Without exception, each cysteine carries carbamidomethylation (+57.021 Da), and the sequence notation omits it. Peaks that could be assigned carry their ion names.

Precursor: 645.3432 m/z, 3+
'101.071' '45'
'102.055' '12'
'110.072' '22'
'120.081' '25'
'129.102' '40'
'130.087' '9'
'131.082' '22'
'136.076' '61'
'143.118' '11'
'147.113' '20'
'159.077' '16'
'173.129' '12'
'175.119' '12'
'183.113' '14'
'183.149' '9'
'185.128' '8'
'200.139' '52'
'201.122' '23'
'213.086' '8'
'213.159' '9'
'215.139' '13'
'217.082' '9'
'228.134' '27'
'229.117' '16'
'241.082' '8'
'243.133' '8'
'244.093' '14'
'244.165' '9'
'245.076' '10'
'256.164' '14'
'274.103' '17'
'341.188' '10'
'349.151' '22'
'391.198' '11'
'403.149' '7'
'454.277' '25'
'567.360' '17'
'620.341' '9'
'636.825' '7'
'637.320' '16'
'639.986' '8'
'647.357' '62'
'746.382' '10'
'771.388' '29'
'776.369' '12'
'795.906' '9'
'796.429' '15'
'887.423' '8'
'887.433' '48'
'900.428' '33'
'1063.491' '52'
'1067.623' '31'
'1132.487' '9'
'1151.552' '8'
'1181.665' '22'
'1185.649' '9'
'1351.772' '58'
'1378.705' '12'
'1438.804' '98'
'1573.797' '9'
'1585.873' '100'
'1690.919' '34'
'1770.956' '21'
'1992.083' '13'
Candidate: not identified

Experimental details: Species sampled: Gallus gallus. Sample details: material: mitotic chromosome scaffold; silac mix: SMC2 on versus SMC2 off. Digestion: trypsin. Measured on LTQ Orbitrap Velos.